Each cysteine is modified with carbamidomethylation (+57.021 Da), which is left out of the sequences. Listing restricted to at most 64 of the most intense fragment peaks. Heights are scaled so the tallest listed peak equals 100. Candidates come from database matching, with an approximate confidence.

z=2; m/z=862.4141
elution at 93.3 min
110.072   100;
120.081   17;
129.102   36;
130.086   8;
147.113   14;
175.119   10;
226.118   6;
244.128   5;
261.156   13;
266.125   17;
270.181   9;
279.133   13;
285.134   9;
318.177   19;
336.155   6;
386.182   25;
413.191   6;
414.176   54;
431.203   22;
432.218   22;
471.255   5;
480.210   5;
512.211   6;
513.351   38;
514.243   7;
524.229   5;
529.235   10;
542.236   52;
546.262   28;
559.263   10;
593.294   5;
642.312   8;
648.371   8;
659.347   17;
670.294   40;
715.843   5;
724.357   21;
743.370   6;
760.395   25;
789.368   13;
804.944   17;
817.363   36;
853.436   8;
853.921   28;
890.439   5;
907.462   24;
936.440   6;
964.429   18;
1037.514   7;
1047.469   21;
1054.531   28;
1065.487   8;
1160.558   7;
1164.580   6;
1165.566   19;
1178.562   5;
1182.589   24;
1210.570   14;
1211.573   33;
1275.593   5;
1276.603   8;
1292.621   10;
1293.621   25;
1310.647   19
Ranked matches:
  (+42.01)-SFHQQFFTLNNGNK, 0.99
PTMs: acetylation on the N-terminus | Chemical formula: C78H110N22O23 | Calculated monoisotopic mass: 1722.8114 Da | Precursor error: +1.3 ppm | Residues whose order the peaks leave open: S1-F2
Ion assignments: imm H at 110.072, imm F at 120.081, y1-H2O at 129.102, y1-NH3 at 130.086, y1 at 147.113, y2-NH3 at 244.128, y2 at 261.156, internal-HQ at 266.125, internal-FH at 285.134, y3 at 318.177, a3 at 386.182, internal-FHQ at 413.191, b3 at 414.176, y4 at 432.218, a4 at 514.243, b4-H2O at 524.229, y5-NH3 at 529.235, b4 at 542.236, y5 at 546.262, y6 at 659.347, b5 at 670.294, y12-NH3++ at 715.843, y12++ at 724.357, y7-NH3 at 743.370, y7 at 760.395, a6 at 789.368, b6 at 817.363, y8-NH3 at 890.439, y8 at 907.462, a7 at 936.440, b7 at 964.429, y9-NH3 at 1037.514, b8-H2O at 1047.469, y9 at 1054.531, b8 at 1065.487, b9-H2O at 1160.558, y10-H2O at 1164.580, y10-NH3 at 1165.566, b9 at 1178.562, y10 at 1182.589, y11-NH3 at 1293.621, y11 at 1310.647

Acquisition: Proteolytic enzyme: trypsin. Fragmentation: HCD.